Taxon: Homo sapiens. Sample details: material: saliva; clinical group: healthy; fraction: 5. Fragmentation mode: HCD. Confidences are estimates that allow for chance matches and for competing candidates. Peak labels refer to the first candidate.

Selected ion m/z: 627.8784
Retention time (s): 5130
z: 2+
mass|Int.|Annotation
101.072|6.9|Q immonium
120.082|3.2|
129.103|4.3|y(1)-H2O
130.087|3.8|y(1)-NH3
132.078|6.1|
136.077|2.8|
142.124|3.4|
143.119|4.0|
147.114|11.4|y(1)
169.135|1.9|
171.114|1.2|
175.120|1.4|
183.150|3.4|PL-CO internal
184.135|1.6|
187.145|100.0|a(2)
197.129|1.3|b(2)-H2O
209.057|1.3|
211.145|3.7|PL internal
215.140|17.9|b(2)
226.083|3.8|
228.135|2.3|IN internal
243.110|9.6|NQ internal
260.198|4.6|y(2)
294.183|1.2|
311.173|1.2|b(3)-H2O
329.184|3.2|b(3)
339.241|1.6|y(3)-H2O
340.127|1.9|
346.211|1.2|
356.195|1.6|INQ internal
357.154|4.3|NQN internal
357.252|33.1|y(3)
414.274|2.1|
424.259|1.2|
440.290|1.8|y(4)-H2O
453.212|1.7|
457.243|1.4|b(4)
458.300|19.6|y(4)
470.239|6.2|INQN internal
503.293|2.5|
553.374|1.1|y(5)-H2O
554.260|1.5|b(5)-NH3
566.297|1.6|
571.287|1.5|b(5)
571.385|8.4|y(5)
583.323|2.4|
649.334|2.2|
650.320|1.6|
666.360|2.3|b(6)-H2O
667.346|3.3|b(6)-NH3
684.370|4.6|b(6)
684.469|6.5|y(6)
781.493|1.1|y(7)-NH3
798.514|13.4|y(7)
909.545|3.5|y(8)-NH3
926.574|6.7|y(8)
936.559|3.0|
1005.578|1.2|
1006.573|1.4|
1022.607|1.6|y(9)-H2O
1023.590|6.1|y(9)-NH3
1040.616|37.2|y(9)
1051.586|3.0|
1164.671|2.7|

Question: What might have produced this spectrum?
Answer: TINQNLLTPLK, confident, 99%

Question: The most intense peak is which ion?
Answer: The ion at m/z 187.145 is a(2), corresponding to the first 2 residues (TI), charge 1+, minus CO.

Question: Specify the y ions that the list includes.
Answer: y1, y2, y3, y4, y5, y6, y7, y8 and y9.

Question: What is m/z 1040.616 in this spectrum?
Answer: That's y(9) at m/z 1040.616, in other words the last 9 residues (NQNLLTPLK), charge 1+.